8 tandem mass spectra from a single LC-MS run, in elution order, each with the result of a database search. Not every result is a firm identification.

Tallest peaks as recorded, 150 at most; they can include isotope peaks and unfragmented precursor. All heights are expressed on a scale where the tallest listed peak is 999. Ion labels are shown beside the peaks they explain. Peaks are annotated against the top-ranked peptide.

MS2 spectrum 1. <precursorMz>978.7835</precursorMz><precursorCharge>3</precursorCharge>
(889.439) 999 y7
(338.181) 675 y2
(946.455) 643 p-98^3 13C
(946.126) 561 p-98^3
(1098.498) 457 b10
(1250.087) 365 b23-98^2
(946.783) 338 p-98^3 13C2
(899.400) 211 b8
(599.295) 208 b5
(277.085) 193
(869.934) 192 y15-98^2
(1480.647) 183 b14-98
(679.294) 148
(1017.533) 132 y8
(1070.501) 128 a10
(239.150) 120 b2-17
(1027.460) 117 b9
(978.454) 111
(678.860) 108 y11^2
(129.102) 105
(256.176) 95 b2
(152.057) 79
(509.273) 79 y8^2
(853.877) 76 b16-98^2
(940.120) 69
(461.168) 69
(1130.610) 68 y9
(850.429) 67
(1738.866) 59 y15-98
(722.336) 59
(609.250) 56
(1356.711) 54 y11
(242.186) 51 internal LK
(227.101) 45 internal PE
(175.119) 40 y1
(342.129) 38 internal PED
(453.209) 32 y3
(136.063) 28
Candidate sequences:
1) VRPMDGQDQAPSES[Phospho]PELKPLPEDYR (prob. 0.75)
2) VRPMDGQDQAPS[Phospho]ESPELKPLPEDYR (prob. 0.25)
These differ only in where the modification sits.
Neutral mass: 2933.329 Da

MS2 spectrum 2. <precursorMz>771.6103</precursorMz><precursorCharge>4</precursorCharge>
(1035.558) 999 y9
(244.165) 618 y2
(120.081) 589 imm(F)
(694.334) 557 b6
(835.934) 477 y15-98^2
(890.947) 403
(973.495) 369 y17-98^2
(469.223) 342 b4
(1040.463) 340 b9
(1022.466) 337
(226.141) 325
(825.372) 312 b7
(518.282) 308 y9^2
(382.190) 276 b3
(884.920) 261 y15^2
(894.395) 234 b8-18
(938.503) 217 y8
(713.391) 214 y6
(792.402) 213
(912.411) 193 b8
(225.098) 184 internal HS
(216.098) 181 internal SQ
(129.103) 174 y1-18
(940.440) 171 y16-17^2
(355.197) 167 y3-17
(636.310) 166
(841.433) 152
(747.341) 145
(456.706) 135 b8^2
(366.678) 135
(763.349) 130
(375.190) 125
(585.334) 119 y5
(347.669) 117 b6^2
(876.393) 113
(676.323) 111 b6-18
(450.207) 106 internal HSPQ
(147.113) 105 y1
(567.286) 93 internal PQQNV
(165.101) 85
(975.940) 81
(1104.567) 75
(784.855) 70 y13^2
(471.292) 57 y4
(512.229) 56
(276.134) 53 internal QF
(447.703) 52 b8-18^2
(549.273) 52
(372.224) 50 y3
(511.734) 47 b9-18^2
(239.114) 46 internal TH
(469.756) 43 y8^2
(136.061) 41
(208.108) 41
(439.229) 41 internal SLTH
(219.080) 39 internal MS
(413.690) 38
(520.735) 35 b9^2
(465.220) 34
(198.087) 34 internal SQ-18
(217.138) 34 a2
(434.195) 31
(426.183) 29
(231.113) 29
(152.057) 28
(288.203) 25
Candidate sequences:
1) MIHSPQMSQFQSLTHQS[Phospho]PPQQNVQPK (prob. 0.85)
2) MIHSPQMSQFQSLT[Phospho]HQSPPQQNVQPK (prob. 0.10)
These differ only in where the modification sits.
Modified residues: phosphorylation on S17
Precursor error: -1.1 ppm
Neutral mass: 3082.412 Da

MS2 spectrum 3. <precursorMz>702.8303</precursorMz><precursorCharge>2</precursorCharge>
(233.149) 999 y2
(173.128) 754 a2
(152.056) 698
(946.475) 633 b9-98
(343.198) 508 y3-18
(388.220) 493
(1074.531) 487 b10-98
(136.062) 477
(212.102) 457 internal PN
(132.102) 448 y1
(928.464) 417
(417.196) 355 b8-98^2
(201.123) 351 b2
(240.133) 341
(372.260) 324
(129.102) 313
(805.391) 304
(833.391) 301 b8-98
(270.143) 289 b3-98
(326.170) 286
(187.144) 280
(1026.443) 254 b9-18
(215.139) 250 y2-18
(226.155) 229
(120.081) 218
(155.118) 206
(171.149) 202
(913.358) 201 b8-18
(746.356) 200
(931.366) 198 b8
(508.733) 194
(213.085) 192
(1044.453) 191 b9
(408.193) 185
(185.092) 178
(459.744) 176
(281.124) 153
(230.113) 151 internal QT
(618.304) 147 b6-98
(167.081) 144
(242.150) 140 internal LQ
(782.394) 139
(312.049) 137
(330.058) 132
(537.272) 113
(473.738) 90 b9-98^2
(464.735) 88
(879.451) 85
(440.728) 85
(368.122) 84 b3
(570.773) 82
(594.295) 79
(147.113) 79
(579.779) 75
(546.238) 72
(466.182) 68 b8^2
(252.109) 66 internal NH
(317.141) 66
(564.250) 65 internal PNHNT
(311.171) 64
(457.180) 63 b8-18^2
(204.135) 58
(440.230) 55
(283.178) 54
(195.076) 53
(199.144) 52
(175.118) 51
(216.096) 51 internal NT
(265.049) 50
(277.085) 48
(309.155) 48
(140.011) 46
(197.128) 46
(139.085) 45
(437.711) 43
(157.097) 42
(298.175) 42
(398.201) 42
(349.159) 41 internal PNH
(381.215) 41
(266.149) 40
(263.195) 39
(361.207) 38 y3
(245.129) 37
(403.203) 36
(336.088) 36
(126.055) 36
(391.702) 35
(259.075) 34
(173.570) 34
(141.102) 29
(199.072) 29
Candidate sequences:
1) SLS[Phospho]PNHNTLQTL (prob. 0.98)
Modified residues: phosphorylation on S3
Precursor error: +1.0 ppm
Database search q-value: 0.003
Neutral mass: 1403.646 Da

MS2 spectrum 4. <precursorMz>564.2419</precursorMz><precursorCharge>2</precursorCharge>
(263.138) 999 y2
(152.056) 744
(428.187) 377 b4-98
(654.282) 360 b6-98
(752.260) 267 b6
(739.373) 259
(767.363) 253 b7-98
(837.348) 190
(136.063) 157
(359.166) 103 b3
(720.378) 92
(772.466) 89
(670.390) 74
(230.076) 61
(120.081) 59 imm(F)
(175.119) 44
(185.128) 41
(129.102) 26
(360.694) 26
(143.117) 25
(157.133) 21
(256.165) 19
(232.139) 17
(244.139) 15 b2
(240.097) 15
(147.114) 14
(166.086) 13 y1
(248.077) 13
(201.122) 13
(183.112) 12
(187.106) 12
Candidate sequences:
1) RSDS[Phospho]PEIPF (prob. 0.99)
Modified residues: phosphorylation on S4
Precursor error: -0.3 ppm
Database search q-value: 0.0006
Neutral mass: 1126.469 Da

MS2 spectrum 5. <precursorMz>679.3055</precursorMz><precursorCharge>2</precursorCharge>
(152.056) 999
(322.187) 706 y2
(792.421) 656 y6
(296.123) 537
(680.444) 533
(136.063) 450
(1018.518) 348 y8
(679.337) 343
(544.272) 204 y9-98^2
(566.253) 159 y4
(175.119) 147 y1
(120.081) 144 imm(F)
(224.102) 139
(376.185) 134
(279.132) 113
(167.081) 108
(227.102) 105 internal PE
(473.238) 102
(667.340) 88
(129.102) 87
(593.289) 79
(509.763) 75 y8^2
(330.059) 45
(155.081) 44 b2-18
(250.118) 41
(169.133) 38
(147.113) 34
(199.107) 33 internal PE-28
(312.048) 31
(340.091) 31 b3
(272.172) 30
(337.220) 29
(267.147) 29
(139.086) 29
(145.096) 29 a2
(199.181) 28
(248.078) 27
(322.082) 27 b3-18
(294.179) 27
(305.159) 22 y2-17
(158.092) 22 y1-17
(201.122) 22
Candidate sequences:
1) ATS[Phospho]PELLEDFR (prob. 0.95)
2) AT[Phospho]SPELLEDFR (prob. 0.05)
These differ only in where the modification sits.
Modified residues: phosphorylation on S3
Precursor error: +0.1 ppm
Neutral mass: 1356.596 Da

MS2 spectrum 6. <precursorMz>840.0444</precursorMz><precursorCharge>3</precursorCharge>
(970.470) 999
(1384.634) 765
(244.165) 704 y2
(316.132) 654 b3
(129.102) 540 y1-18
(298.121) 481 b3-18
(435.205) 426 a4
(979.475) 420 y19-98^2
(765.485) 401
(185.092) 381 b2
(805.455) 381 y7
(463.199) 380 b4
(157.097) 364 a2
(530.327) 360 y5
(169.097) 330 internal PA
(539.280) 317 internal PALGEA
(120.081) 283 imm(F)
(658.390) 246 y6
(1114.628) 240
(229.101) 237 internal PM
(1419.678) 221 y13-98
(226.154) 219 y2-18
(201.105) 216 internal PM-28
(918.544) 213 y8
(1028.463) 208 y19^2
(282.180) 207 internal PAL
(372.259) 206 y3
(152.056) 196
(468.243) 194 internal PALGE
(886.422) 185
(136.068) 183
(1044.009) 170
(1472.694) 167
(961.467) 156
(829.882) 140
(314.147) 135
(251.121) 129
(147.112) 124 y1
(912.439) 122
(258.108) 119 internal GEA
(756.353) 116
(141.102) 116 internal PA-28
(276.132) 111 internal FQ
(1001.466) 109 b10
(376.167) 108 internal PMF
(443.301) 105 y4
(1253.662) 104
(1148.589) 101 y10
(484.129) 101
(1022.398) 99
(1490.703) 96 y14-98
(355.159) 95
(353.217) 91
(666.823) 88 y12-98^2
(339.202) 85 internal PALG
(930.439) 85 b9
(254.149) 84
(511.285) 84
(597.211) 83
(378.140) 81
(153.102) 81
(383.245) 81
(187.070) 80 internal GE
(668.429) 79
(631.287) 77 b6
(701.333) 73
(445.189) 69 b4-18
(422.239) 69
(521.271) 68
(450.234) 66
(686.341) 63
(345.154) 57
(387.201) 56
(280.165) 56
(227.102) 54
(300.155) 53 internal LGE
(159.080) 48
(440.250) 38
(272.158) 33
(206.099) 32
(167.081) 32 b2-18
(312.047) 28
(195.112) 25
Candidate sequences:
1) SPMFPALGEASS[Phospho]DDDLFQSAKPK (prob. 0.95)
Modified residues: phosphorylation on S12
Precursor error: -0.8 ppm
Neutral mass: 2517.111 Da

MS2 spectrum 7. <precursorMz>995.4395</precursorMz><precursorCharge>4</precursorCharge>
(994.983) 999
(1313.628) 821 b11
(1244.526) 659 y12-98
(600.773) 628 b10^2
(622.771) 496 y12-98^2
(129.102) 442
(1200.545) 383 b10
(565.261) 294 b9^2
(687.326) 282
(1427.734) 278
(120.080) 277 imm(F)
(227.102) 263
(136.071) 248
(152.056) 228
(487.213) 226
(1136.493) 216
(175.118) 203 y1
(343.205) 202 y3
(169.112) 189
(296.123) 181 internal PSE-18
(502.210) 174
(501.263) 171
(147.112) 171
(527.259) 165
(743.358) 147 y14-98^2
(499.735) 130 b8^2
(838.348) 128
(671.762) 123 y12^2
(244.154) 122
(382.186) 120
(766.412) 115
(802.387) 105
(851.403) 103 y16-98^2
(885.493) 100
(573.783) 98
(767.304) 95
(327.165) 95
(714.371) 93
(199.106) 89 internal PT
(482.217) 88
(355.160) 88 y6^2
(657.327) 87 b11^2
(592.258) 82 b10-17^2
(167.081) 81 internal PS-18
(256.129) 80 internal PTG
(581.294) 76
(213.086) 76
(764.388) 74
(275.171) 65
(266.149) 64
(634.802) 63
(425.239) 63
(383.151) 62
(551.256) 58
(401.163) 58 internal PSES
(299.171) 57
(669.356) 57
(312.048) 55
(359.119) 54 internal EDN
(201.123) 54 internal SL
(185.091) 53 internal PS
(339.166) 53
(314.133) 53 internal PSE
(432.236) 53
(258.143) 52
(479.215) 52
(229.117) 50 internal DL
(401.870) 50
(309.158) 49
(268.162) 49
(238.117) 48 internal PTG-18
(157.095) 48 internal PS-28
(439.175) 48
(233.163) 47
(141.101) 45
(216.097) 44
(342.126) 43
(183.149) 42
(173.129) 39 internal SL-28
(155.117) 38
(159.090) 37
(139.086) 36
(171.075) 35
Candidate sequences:
1) KHNLFEDNMALPSESVS[Phospho]SLTDLKPPTGS[Phospho]NQAS[Phospho]PAR (prob. 0.15)
2) KHNLFEDNMALPSES[Phospho]VSSLTDLKPPTGS[Phospho]NQAS[Phospho]PAR (prob. 0.15)
3) KHNLFEDNMALPSESVSS[Phospho]LTDLKPPTGS[Phospho]NQAS[Phospho]PAR (prob. 0.15)
4) KHNLFEDNMALPS[Phospho]ESVSSLTDLKPPTGS[Phospho]NQAS[Phospho]PAR (prob. 0.10)
These differ only in where the modification sits.
Neutral mass: 3977.729 Da

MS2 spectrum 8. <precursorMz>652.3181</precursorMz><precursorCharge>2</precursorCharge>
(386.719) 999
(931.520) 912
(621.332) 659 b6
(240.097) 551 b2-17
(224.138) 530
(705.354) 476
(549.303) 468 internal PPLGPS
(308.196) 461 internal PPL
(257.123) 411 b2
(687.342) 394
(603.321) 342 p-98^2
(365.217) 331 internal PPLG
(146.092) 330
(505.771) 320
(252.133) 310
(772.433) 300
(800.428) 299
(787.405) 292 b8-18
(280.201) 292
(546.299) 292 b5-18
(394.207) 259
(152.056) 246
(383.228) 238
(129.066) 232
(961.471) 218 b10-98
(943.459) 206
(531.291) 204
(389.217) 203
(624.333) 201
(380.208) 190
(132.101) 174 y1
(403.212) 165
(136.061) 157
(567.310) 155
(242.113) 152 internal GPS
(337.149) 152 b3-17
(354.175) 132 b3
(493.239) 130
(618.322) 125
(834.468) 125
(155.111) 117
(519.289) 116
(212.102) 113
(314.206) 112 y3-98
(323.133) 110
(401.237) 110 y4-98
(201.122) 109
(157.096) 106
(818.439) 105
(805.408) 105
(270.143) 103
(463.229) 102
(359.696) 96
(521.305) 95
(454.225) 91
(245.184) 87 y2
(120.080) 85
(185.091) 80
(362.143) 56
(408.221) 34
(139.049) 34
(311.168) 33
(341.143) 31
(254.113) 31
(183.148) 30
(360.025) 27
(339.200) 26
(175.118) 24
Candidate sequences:
1) QQPPLGPSSS[Phospho]LL (prob. 0.60)
2) QQPPLGPSS[Phospho]SLL (prob. 0.35)
These differ only in where the modification sits.
Neutral mass: 1302.622 Da

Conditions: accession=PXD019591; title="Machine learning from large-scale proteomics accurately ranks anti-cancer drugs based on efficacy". The sample originates from Homo sapiens. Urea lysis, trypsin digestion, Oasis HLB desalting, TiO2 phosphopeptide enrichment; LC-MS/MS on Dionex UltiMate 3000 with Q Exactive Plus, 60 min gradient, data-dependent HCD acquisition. Experimental condition: material: cancer cell line. The protein sample was treated with trypsin for digestion. Mass spectrometer used: Q Exactive Plus.